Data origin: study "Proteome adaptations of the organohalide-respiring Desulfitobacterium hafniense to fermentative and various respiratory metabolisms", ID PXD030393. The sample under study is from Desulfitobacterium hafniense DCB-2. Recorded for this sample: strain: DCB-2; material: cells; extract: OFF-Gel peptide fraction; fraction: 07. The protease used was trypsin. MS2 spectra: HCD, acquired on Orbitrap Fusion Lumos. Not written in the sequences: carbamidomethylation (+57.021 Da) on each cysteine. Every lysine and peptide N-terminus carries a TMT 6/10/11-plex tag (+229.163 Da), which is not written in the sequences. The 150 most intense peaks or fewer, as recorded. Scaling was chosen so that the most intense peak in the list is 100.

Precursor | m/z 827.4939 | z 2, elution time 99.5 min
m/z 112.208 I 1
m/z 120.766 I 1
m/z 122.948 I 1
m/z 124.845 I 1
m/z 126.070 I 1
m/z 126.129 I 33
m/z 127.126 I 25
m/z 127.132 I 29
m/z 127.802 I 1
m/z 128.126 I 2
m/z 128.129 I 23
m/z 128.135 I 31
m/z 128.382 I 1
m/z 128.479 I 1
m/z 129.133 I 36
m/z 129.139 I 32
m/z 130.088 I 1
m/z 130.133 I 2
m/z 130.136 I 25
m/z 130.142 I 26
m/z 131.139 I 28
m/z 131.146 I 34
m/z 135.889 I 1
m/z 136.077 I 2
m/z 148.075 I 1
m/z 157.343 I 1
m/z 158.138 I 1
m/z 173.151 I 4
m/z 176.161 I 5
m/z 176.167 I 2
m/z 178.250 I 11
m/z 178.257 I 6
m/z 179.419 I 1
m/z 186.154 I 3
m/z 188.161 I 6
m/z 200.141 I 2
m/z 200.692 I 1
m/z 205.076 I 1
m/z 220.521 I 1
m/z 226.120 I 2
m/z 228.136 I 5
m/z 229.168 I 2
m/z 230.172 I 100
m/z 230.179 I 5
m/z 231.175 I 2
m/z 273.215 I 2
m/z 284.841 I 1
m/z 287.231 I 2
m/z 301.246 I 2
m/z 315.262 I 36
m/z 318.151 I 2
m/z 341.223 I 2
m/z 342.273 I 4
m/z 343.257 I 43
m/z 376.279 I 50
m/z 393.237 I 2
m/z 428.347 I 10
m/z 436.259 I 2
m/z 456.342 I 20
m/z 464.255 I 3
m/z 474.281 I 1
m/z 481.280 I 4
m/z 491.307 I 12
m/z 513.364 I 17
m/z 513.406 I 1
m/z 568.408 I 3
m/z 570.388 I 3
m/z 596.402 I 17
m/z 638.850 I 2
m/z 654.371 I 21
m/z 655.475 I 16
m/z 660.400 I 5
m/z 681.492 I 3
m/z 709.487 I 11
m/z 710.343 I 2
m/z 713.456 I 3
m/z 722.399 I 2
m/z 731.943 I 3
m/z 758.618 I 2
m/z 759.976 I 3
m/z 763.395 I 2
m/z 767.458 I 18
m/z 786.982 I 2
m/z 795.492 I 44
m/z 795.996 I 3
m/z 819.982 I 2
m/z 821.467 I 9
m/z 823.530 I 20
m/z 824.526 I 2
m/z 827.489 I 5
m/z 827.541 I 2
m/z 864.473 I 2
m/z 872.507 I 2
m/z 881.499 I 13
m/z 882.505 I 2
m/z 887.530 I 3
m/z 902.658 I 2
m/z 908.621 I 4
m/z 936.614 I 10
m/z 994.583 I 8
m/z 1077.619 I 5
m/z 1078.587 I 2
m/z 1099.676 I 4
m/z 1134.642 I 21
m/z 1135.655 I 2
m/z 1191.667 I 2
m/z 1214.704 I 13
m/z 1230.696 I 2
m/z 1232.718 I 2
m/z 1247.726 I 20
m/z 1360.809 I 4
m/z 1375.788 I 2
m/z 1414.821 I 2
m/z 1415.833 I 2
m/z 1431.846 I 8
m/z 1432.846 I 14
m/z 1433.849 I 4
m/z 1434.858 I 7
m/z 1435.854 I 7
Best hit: IIGM[+15.9949]INIYDK (99%)
Error: +9.4 ppm | Matched intensity: 80% | Cleavages seen: 9 of 9 | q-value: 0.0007 | Neutral mass: 1652.973 Da | Termini: one end was not made by the enzyme
Fragment matches:
mz,ion
230.172,intact tag
376.279,y_1
795.492,precursor-CH4SO++
343.257,b_1
129.133,reporter ion
315.262,a_1
131.146,reporter ion
126.129,reporter ion
129.139,reporter ion
128.135,reporter ion
127.132,reporter ion
131.139,reporter ion
130.142,reporter ion
130.136,reporter ion
127.126,reporter ion
128.129,reporter ion
1134.642,y_8-CH4SO
654.371,y_3
823.530,b_6-CH4SO
1247.726,y_9-CH4SO
456.342,b_2
767.458,y_4
513.364,b_3
596.402,b_4-CH4SO
881.499,y_5
1214.704,b_9-CH4SO
491.307,y_2
709.487,b_5-CH4SO
936.614,b_7-CH4SO
428.347,a_2
994.583,y_6
827.489,precursor++
1077.619,y_7-CH4SO
660.400,b_4
1099.676,b_8-CH4SO
795.996,precursor-CH4SO++ 13C
887.530,b_6
864.473,y_5-NH3
231.175,intact tag 13C
136.077,Imm-Y
1135.655,y_8-CH4SO 13C
882.505,y_5 13C
318.151,internal IGM[+15.9949]
341.223,internal INI
130.133,reporter ion
824.526,b_6-CH4SO 13C
128.126,reporter ion
474.281,y_2-NH3